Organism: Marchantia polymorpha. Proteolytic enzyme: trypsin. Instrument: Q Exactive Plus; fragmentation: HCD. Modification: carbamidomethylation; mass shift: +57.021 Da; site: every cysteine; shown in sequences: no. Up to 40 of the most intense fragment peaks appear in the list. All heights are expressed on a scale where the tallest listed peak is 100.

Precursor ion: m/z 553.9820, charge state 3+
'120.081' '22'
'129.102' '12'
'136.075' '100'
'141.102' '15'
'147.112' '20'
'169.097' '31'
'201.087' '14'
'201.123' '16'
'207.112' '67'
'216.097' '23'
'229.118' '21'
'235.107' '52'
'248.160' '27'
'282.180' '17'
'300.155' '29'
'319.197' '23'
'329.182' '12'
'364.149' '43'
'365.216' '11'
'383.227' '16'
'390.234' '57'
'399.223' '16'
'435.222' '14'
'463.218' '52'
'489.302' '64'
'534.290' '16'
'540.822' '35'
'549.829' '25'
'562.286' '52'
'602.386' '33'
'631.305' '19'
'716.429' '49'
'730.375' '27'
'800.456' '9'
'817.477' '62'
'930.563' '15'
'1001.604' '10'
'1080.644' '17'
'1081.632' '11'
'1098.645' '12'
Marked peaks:
- 129.10: y1-H2O
- 136.08: imm. Y
- 141.10: int PA-CO
- 147.11: y1
- 169.10: int PA
- 201.09: int AE
- 201.12: int EV-CO
- 207.11: a2
- 216.10: int TN
- 229.12: int EV
- 235.11: b2
- 248.16: y2
- 282.18: int PAL
- 300.16: int AEV
- 319.20: y3
- 329.18: int LTN
- 364.15: b3
- 383.23: int PALT
- 390.23: y4
- 399.22: int AEVV
- 435.22: a4
- 463.22: b4
- 489.30: y5
- 534.29: a5
- 540.82: y11-H2O++
- 549.83: y11++
- 562.29: b5
- 602.39: y6
- 716.43: y7
- 730.38: b7
- 800.46: y8-NH3
- 817.48: y8
- 930.56: y9
- 1001.60: y10
- 1080.64: y11-H2O
- 1081.63: y11-NH3
- 1098.65: y11
Candidates, best first:
1) YAEVVPALTNLVAATK 0.99
Modifications: none
Monoisotopic mass: 1658.9243 Da
Error: -0.1 ppm
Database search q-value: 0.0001
Measured neutral mass: 1658.924 Da
Residues the ladder does not order: Y1-A2